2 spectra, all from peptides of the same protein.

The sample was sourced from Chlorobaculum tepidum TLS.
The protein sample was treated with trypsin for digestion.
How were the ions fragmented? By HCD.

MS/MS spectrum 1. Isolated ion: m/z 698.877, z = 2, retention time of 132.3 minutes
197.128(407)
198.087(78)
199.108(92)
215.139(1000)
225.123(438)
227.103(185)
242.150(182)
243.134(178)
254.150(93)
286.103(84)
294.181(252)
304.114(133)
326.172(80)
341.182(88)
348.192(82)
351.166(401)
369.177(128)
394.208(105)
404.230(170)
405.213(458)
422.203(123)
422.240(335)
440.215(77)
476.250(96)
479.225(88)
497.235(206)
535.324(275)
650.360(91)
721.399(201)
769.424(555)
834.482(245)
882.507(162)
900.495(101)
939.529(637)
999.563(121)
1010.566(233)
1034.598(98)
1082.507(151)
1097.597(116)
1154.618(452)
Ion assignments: 215.14 (a2); 225.12 (b2-18); 242.15 (int. IQ); 243.13 (b2); 294.18 (y2); 348.19 (int. LAY); 369.18 (b4-18); 404.23 (y3-18); 405.21 (y3-17); 422.24 (y3); 440.22 (b5-18); 476.25 (int. AYIQ); 497.24 (b6-18); 535.32 (y4); 769.42 (y6); 882.51 (y7); 939.53 (y8); 1010.57 (y9); 1097.60 (y10); 1154.62 (y11)
Match: ELGSAGLAYIQFK (prob. 99%)

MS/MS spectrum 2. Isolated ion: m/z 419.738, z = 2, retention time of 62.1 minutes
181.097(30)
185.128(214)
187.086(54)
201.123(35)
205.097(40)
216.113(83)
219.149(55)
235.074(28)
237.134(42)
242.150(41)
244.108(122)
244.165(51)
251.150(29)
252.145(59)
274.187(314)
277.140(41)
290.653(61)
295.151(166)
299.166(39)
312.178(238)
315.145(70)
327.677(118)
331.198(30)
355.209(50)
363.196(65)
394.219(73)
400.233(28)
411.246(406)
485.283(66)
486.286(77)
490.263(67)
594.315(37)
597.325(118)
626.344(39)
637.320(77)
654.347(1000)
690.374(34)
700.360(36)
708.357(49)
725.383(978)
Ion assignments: 185.13 (b2); 216.11 (int. GW-28); 237.13 (int. VH); 242.15 (b3); 244.11 (int. GW); 290.65 (y4-17^2); 295.15 (y2-17); 299.17 (y4^2); 312.18 (y2); 315.15 (int. AGW); 327.68 (y5^2); 363.20 (y6^2); 394.22 (y3-17); 411.25 (y3); 597.33 (y4); 637.32 (y5-17); 654.35 (y5); 708.36 (y6-17); 725.38 (y6)
Match: IAGWVHR (prob. 99%)

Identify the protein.
Aspartate--tRNA(Asp/Asn) ligase (aspS, Q8KCT7).

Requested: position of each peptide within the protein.
IAGWVHR (34-40), ELGSAGLAYIQFK (361-373).

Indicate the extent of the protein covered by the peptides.
They account for 20 of the protein's 603 residues (3%).